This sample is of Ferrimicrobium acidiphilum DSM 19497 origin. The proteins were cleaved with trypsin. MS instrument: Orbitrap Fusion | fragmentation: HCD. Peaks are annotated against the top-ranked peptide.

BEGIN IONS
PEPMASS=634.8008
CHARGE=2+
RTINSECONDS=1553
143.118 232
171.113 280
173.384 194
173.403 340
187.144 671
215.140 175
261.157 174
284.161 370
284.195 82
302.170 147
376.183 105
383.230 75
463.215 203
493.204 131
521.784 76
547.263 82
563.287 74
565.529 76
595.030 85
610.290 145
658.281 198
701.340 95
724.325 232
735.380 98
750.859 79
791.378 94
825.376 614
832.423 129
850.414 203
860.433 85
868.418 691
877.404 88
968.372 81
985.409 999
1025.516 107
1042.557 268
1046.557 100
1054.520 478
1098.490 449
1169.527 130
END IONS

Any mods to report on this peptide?
Yes, it bears carbamidomethylation on C4 and deamidation on N9.

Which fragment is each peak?
261.157 = y3 +GGK; 376.183 = y4 +N(deam); 463.215 = y5 +S; 610.290 = y6 +F; 724.325 = y7 +N; 825.376 = y8 +T; 985.409 = y9 +C(cam); 493.204 = y9++; 1098.490 = y10 +I; 1169.527 = y11 +A; 171.113 = b2 +VA; 284.195 = b3 +I; 968.372 = y9-NH3; 143.118 = a2

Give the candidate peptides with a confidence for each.
VAIC(cam)TNFSN(deam)GGK [99%]